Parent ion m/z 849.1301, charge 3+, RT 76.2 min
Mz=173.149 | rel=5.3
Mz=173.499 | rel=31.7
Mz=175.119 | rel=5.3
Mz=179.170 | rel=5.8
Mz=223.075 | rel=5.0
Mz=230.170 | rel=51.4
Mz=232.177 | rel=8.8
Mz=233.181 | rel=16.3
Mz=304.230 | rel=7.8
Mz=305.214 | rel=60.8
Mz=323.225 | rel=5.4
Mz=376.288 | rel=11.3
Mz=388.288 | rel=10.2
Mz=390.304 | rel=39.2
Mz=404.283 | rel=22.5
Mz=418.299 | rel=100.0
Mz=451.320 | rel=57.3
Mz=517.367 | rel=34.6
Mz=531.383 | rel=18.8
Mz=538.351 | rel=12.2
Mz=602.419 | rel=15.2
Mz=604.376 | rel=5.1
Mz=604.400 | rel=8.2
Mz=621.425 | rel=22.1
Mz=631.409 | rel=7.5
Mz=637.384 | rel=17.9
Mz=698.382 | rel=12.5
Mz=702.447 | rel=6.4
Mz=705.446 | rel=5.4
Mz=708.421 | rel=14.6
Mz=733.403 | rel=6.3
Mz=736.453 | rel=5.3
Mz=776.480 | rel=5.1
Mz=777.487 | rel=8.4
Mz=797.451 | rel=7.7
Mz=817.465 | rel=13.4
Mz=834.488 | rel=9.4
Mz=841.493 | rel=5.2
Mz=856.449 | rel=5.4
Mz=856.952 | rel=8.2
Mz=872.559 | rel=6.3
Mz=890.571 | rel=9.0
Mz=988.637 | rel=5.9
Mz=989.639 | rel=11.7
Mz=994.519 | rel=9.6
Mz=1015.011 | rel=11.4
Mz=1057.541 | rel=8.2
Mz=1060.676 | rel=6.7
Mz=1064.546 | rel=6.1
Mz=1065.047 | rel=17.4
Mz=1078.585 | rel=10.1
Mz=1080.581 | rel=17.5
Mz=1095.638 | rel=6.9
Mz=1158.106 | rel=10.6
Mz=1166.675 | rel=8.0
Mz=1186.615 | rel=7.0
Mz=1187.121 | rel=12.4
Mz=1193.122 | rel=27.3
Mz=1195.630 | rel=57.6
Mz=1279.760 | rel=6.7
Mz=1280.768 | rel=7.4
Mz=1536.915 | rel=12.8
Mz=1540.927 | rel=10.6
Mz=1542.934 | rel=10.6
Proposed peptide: (tmtpro)-LVSTEC(cam)LTTRPWVC(cam)SK(tmtpro) [0.99]
Elemental formula: C99[13C]14H187N25[15N]4O32S2; Theoretical neutral mass: 2544.3689 Da; Bond coverage: 11 of 15; Source protein: C-type lectin domain family 2 member L (Clec2l, Q0ZCA7); Protein's organism: Rattus norvegicus; Residues whose order the peaks leave open: L7-R10, P11-W12
Ions assigned:
451.320,y1
538.351,y2
698.382,y3
797.451,y4
1080.581,y6
856.449,y11++
1015.011,y14++
1064.546,y15++
418.299,b1
517.367,b2
604.400,b3
705.446,b4
834.488,b5
994.519,b6
733.403,b10++
390.304,a1
305.214,cleaved tag
856.952,y11++ isotope
Likely interfering peptide: (tmtpro)-LIASSLVAGEK(tmtpro) (2+), giving b2 531.383, b3 602.419, y3 637.384, y4 708.421, b5 776.480, b7 988.637

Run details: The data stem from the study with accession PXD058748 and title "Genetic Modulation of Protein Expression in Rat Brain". The sample was prepared from Rattus norvegicus. Enzymatic digestion was performed using trypsin. The instrument was Orbitrap Fusion, and the fragmentation method was HCD.